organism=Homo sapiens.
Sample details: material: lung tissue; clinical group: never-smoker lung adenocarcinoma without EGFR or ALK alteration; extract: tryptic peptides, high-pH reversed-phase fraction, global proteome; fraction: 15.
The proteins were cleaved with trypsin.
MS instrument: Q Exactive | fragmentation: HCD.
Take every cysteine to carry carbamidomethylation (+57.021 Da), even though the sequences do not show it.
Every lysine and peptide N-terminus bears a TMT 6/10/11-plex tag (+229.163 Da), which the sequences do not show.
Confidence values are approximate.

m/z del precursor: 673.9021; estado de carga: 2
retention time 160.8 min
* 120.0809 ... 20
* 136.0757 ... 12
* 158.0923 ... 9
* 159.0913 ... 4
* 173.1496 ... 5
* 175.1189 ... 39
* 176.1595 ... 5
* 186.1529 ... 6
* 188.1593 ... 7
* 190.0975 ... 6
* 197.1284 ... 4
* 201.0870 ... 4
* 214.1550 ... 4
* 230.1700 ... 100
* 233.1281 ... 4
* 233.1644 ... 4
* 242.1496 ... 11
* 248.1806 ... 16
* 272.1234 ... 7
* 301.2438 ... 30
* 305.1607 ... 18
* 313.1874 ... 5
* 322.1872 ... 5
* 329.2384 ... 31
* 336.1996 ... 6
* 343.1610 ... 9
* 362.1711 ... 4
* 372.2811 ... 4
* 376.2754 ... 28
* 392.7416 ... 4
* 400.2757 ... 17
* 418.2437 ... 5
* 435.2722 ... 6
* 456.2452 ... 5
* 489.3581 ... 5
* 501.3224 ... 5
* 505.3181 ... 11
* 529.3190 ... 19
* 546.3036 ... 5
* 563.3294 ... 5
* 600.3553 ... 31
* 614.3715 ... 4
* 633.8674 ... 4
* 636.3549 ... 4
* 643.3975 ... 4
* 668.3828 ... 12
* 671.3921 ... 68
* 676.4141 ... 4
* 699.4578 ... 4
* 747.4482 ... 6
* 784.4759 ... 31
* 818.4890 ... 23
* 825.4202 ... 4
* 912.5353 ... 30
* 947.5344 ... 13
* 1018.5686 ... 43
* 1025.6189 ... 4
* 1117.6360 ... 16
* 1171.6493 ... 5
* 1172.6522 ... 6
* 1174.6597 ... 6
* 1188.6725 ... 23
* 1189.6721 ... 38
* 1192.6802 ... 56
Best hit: VAEAAIQIFR, 99%
Chemical formula: C59[13C]4H104N15[15N]O16
Calculated monoisotopic mass: 1345.7921 Da
Precursor mass error: -1.8 ppm
Explained intensity: 66%
From protein: Sister chromatid cohesion protein PDS5 homolog A (PDS5A, Q29RF7)
Peak assignments:
* 120.0809 ... 20 [imm(F)]
* 136.0757 ... 12 [?]
* 158.0923 ... 9 [y1-NH3]
* 159.0913 ... 4 [?]
* 173.1496 ... 5 [?]
* 175.1189 ... 39 [y1]
* 176.1595 ... 5 [?]
* 186.1529 ... 6 [?]
* 188.1593 ... 7 [?]
* 190.0975 ... 6 [?]
* 197.1284 ... 4 [?]
* 201.0870 ... 4 [int AE]
* 214.1550 ... 4 [int IQ-CO]
* 230.1700 ... 100 [intact tag]
* 233.1281 ... 4 [?]
* 233.1644 ... 4 [?]
* 242.1496 ... 11 [int IQ]
* 248.1806 ... 16 [?]
* 272.1234 ... 7 [int AEA]
* 301.2438 ... 30 [a1]
* 305.1607 ... 18 [y2-NH3]
* 313.1874 ... 5 [int AIQ]
* 322.1872 ... 5 [y2]
* 329.2384 ... 31 [b1]
* 336.1996 ... 6 [?]
* 343.1610 ... 9 [int AEAA]
* 362.1711 ... 4 [?]
* 372.2811 ... 4 [a2]
* 376.2754 ... 28 [?]
* 392.7416 ... 4 [?]
* 400.2757 ... 17 [b2]
* 418.2437 ... 5 [y3-NH3]
* 435.2722 ... 6 [y3]
* 456.2452 ... 5 [?]
* 489.3581 ... 5 [?]
* 501.3224 ... 5 [a3]
* 505.3181 ... 11 [?]
* 529.3190 ... 19 [b3]
* 546.3036 ... 5 [y4-NH3]
* 563.3294 ... 5 [y4]
* 600.3553 ... 31 [b4]
* 614.3715 ... 4 [?]
* 633.8674 ... 4 [?]
* 636.3549 ... 4 [?]
* 643.3975 ... 4 [a5]
* 668.3828 ... 12 [?]
* 671.3921 ... 68 [b5]
* 676.4141 ... 4 [y5]
* 699.4578 ... 4 [?]
* 747.4482 ... 6 [y6]
* 784.4759 ... 31 [b6]
* 818.4890 ... 23 [y7]
* 825.4202 ... 4 [?]
* 912.5353 ... 30 [b7]
* 947.5344 ... 13 [y8]
* 1018.5686 ... 43 [y9]
* 1025.6189 ... 4 [b8]
* 1117.6360 ... 16 [?]
* 1171.6493 ... 5 [?]
* 1172.6522 ... 6 [?]
* 1174.6597 ... 6 [?]
* 1188.6725 ... 23 [?]
* 1189.6721 ... 38 [?]
* 1192.6802 ... 56 [?]